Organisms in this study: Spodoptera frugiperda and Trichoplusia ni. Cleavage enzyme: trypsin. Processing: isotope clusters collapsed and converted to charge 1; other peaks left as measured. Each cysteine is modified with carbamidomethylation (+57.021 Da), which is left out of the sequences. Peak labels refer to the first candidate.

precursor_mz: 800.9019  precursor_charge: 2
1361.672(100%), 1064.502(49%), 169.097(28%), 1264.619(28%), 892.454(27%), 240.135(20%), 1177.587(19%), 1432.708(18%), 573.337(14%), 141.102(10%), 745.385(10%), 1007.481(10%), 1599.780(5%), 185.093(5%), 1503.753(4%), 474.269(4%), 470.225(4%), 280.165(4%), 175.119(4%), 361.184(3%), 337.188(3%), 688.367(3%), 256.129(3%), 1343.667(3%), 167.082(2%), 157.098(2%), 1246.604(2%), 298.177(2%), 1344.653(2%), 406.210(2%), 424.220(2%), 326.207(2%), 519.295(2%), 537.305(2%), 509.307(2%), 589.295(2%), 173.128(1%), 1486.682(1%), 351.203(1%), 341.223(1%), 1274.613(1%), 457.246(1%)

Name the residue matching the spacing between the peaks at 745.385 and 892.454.
The distance between the peaks is 147.069, which fits the residue mass of phenylalanine (F), 147.068.

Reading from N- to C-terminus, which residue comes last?
R (arginine).

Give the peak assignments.
a2 at 141.10 | internal-PS-CO at 157.10 | internal-PS-H2O at 167.08 | b2 at 169.10 | y1 at 175.12 | internal-PS at 185.09 | b3 at 240.14 | internal-APS at 256.13 | internal-PSL-H2O at 280.17 | internal-PSL at 298.18 | b4 at 337.19 | y3 at 361.18 | b5-H2O at 406.21 | b5 at 424.22 | y4-NH3 at 457.25 | internal-PSLGD at 470.23 | y4 at 474.27 | a6 at 509.31 | b6-H2O at 519.30 | b6 at 537.31 | y5 at 573.34 | y11 2+ at 589.30 | y6 at 688.37 | y7 at 745.39 | y8 at 892.45 | y9 at 1007.48 | y10 at 1064.50 | y11 at 1177.59 | y12-H2O at 1246.60 | y12 at 1264.62 | y13-H2O at 1343.67 | y13-NH3 at 1344.65 | y13 at 1361.67 | y14 at 1432.71 | y15 at 1503.75

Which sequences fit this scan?
1) PAAPSLGDFGDVLGER 99%

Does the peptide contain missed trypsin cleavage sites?
No, none.

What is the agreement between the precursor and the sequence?
Expected m/z 800.9019; deviation 0.0 ppm.